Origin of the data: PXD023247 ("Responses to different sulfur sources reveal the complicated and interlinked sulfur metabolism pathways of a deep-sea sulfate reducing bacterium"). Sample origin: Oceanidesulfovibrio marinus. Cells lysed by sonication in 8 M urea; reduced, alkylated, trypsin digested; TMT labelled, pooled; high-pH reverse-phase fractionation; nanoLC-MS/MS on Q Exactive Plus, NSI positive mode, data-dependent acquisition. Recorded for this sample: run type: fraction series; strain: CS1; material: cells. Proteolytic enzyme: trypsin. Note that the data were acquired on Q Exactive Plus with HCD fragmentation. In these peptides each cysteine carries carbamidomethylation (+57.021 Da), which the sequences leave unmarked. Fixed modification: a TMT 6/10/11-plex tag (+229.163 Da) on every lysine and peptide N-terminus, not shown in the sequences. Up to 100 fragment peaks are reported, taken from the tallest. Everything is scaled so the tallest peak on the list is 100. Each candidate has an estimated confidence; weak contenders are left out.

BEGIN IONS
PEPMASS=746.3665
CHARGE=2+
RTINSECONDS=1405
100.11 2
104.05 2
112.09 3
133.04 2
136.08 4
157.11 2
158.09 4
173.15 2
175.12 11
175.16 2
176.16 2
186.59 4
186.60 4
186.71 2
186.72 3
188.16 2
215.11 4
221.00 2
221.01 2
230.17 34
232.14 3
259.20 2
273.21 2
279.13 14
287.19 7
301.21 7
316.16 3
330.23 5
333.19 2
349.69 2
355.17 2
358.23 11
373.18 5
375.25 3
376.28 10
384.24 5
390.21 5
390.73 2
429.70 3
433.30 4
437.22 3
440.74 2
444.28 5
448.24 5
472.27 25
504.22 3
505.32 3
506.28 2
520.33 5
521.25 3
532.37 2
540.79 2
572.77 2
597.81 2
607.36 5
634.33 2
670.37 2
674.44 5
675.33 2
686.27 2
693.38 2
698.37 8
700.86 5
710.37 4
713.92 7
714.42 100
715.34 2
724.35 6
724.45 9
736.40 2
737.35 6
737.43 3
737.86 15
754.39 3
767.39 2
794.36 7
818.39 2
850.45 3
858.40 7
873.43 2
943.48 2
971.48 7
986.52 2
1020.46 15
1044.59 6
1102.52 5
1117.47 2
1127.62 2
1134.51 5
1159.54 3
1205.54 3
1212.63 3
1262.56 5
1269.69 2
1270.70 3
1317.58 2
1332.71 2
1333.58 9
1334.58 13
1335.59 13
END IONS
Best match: GANPECIMGTGR [99%]
Modifications: only the fixed ones
Theoretical neutral mass: 1490.7173 Da
Intensity explained: 40%
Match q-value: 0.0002
Protein: Malate dehydrogenase (E8L03_13145, A0ABX6NGR0)
Residues: 297-308
Taxon: Oceanidesulfovibrio marinus
Precursor neutral mass: 1490.718 Da
Matched peaks: tag ion 230.17, b3 472.27, y9 1020.46, precursor-17^2 737.86, y1 175.12, b2 358.23, b5 698.37, b1 287.19, b6 858.40, y7 794.36, b7 971.48, precursor-18^2 737.35, y10 1134.51, y4-17 373.18, a2 330.23, b8 1102.52, a3 444.28, y4 390.21, y1-17 158.09, y2-17 215.11, y5 521.25, imm. R-17 112.09, y5-17 504.22, y3-17 316.16, y11 1205.54, y2 232.14, b9 1159.54, imm. M 104.05, imm. C(cam) 133.04, y1-18 157.11, a1 259.20, y6 634.33, a5 670.37, a7 943.48, y10-17 1117.47, y3 333.19